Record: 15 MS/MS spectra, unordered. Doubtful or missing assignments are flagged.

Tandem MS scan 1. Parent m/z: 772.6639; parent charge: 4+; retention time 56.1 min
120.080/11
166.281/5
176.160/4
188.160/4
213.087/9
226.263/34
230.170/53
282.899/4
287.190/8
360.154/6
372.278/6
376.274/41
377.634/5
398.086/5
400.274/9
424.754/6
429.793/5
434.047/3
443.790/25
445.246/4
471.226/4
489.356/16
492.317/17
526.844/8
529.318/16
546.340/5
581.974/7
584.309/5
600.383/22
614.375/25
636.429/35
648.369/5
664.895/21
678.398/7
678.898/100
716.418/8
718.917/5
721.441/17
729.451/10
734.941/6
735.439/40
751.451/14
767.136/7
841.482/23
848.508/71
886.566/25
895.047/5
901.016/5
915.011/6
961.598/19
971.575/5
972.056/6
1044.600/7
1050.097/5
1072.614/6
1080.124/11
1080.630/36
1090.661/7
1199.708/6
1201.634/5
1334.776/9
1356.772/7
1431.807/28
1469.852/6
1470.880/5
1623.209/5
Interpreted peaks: no assignments
Proposed sequence: unidentified
Observed mass: 3086.626 Da

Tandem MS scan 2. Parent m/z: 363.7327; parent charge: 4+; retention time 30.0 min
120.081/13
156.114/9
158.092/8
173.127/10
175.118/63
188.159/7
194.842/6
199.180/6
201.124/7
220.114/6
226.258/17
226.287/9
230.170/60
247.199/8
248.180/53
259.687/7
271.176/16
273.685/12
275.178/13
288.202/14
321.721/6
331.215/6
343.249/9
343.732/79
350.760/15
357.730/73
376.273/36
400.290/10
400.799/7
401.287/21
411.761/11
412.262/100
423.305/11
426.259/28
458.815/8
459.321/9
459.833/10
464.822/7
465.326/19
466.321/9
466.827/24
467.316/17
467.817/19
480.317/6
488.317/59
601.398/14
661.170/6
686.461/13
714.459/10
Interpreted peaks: no assignments
Proposed sequence: no peptide assigned
Observed mass: 1450.902 Da

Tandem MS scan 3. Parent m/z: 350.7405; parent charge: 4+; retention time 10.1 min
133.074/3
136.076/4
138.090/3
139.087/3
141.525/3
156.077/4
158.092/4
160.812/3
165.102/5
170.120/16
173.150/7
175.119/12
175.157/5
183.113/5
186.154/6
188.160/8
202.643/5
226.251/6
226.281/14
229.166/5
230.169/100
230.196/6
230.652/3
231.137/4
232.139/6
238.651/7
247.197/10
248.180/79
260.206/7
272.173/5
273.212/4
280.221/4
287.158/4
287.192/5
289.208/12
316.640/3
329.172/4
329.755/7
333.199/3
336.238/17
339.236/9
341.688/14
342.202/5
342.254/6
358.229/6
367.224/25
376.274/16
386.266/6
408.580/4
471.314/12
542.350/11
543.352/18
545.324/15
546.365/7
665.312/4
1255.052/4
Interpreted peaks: no assignments
Proposed sequence: no reliable match
Observed mass: 1398.933 Da

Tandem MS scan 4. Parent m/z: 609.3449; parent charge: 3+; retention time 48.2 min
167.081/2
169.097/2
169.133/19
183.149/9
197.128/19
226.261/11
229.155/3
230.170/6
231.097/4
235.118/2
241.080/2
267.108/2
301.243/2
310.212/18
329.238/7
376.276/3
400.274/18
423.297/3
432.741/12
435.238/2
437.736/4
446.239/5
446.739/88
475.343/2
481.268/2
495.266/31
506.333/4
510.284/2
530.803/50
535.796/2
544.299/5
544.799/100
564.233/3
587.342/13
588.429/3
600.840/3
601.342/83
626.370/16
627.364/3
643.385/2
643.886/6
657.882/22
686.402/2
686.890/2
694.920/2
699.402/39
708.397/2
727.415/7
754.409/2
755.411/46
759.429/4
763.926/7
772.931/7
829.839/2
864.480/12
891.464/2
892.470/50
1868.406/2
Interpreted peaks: no assignments
Proposed sequence: no confident match
Observed mass: 1825.013 Da

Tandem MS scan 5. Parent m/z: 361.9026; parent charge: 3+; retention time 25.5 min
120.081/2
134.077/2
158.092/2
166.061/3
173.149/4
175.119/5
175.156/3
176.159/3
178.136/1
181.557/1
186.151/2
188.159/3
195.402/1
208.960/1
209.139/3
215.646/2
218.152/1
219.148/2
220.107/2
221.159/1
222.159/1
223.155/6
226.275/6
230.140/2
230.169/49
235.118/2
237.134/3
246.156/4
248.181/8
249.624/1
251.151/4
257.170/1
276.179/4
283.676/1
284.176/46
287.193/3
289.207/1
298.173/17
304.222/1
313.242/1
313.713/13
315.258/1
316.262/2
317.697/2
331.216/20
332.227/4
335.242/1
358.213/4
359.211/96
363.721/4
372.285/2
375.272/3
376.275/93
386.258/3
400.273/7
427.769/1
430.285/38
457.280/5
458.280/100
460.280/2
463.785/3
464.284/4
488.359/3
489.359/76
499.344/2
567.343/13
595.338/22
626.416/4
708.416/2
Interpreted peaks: no assignments
Proposed sequence: unidentified
Observed mass: 1082.686 Da

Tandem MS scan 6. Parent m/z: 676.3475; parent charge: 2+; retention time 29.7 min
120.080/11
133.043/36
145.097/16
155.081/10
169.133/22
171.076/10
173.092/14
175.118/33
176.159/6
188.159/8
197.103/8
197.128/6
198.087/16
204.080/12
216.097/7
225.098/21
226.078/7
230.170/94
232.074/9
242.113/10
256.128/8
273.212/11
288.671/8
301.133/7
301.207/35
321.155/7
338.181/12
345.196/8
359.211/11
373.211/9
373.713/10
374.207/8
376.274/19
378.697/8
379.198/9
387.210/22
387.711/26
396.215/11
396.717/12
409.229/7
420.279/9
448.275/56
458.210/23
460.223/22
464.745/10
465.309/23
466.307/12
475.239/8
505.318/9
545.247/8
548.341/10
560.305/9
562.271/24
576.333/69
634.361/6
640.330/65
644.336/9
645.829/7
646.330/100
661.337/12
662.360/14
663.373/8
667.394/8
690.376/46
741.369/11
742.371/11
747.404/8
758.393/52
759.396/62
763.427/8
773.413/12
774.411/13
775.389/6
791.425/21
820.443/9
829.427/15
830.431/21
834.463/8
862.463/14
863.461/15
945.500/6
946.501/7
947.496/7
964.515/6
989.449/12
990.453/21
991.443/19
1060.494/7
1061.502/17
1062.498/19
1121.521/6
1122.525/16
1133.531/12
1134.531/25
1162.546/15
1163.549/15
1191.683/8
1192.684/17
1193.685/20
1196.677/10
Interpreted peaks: no assignments
Proposed sequence: unidentified
Observed mass: 1350.680 Da

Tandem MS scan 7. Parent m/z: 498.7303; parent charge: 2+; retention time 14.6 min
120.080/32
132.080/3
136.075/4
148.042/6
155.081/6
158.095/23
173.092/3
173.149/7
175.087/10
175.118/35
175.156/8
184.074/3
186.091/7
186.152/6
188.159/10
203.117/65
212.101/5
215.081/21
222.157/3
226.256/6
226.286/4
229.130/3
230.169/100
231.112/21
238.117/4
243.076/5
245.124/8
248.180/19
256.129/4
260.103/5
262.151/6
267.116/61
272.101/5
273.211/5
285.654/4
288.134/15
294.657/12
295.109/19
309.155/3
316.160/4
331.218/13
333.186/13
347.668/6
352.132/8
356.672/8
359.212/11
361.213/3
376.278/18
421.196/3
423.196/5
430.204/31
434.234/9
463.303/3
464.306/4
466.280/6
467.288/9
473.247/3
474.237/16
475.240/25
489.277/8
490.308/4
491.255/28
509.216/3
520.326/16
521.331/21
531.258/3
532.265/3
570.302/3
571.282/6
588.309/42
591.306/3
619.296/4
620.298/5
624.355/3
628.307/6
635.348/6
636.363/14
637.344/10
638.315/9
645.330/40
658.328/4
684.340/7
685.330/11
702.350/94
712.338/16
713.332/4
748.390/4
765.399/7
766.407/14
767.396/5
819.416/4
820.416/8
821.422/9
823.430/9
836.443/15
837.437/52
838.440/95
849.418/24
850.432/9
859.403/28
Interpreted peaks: no assignments
Proposed sequence: unknown
Observed mass: 995.446 Da

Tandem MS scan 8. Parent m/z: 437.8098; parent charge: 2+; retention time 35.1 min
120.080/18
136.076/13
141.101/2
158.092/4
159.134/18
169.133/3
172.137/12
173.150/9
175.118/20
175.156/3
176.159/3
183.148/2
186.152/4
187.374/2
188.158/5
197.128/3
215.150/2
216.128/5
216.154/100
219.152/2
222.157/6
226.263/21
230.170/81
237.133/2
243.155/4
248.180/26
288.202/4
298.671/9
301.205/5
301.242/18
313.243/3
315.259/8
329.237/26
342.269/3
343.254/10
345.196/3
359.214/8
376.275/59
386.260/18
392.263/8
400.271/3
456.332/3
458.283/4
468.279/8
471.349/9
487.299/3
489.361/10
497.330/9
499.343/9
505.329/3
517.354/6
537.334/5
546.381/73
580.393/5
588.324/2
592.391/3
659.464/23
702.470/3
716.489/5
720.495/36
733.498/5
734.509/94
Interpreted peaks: no assignments
Proposed sequence: no reliable match
Observed mass: 873.605 Da

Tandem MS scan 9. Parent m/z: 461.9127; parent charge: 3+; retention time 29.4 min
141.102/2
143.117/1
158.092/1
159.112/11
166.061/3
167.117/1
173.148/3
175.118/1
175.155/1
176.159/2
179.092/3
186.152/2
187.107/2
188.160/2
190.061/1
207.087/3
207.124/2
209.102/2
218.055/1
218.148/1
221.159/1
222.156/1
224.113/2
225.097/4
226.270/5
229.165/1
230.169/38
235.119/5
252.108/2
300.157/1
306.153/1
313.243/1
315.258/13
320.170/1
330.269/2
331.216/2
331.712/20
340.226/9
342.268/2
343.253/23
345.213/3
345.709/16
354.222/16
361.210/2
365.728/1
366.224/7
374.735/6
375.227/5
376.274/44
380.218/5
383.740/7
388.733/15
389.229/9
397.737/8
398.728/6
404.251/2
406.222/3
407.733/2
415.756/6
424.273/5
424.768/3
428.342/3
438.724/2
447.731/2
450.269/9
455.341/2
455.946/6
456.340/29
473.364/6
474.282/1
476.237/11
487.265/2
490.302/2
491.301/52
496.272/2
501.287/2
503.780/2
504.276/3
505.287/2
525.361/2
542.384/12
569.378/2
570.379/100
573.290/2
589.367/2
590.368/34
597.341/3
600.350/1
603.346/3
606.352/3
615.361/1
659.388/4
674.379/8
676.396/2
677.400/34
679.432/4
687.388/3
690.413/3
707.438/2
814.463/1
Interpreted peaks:
* 175.118 = y1 +R
* 504.276 = y4 +EIS
* 603.346 = y5 +V
* 674.379 = y6 +A
* 406.222 = y7(2+) +H
* 361.210 = b1 +[+229.1629]-M
* 476.237 = b2 +D
* 573.290 = b3 +P
* 158.092 = y1-NH3
* 230.169 = intact tag
Proposed sequence: [+229.1629]-MDPHAVEISR
Reliability: 75%
Observed mass: 1382.716 Da

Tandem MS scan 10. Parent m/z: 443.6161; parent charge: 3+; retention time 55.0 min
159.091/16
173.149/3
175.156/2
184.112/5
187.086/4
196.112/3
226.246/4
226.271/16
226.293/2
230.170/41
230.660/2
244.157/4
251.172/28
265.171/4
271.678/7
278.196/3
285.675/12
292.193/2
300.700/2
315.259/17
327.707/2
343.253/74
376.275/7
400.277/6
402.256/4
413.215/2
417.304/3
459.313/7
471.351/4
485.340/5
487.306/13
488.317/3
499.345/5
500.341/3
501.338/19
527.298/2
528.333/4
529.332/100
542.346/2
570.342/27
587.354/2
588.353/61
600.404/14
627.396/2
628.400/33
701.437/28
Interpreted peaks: no assignments
Proposed sequence: unknown
Observed mass: 1327.826 Da

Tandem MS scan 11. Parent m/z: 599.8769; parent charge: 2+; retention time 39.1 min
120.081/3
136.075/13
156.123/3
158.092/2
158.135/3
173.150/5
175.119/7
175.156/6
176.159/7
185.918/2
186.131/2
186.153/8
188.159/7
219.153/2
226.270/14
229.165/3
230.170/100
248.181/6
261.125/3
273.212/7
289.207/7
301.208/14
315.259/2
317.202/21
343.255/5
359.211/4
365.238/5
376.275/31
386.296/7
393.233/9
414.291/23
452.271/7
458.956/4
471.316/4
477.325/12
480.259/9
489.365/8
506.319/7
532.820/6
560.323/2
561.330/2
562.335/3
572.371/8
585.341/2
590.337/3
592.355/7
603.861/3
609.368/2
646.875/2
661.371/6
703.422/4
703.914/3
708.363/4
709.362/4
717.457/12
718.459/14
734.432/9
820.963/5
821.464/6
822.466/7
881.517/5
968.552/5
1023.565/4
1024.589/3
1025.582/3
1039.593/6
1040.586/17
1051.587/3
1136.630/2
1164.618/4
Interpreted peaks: no assignments
Proposed sequence: not identified
Observed mass: 1197.739 Da

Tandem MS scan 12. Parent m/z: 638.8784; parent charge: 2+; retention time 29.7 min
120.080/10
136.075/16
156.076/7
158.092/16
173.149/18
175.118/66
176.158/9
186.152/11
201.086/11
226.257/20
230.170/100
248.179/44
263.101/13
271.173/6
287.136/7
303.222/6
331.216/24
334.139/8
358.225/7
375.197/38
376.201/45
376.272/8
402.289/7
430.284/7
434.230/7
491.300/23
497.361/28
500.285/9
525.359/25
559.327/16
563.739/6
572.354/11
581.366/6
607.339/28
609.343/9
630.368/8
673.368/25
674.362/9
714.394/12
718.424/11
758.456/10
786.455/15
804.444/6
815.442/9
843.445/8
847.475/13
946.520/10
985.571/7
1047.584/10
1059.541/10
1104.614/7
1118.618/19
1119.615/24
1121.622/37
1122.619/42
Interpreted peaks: no assignments
Proposed sequence: unidentified
Observed mass: 1275.742 Da

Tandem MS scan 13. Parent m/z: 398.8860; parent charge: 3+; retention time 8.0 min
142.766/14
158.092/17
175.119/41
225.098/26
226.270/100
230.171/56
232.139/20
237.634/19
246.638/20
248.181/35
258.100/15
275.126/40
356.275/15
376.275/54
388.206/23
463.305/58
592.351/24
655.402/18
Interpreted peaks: no assignments
Proposed sequence: unknown
Observed mass: 1193.636 Da

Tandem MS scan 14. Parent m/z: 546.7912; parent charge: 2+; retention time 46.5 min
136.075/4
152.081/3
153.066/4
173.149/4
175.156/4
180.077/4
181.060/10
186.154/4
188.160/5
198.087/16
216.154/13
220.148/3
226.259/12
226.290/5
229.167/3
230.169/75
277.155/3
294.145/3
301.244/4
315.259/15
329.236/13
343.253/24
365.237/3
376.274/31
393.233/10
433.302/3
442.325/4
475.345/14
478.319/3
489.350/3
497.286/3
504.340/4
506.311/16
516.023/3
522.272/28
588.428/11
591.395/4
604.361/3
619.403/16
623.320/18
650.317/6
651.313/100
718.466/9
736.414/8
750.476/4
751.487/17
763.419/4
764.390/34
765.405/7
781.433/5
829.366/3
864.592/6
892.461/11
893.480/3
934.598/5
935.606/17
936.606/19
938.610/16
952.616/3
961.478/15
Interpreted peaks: no assignments
Proposed sequence: none found
Observed mass: 1091.568 Da

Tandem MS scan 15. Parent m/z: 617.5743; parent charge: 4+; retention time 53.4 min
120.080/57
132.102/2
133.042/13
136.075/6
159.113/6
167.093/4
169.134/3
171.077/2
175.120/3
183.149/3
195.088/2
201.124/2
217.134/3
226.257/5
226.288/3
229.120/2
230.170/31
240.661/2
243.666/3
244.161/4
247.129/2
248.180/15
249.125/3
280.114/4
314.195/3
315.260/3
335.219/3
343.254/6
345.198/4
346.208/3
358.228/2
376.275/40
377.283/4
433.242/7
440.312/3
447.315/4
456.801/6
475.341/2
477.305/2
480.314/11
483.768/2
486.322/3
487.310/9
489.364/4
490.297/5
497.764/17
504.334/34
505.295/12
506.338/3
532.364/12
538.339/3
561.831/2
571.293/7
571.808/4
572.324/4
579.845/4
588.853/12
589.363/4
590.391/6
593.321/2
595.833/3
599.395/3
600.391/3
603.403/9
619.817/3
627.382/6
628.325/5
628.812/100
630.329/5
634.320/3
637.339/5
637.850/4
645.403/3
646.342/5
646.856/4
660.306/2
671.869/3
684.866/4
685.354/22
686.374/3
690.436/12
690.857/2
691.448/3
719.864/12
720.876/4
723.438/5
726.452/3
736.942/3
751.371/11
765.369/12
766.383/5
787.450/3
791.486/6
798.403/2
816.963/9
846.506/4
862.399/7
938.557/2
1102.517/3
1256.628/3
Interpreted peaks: no assignments
Proposed sequence: none found
Observed mass: 2466.268 Da

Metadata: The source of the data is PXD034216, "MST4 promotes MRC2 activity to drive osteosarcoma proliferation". Biological source: Homo sapiens. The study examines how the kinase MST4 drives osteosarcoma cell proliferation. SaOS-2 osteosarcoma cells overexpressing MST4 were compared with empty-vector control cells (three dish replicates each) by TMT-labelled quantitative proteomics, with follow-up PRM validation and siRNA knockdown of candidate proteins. Sample details: strain: SaOS-2; material: osteosarcoma cells; tmt mix: MST4 overexpression and empty vector control, three replicates each. Enzymatic digestion was performed using trypsin. Precursors were fragmented using HCD; instrument: Orbitrap Fusion.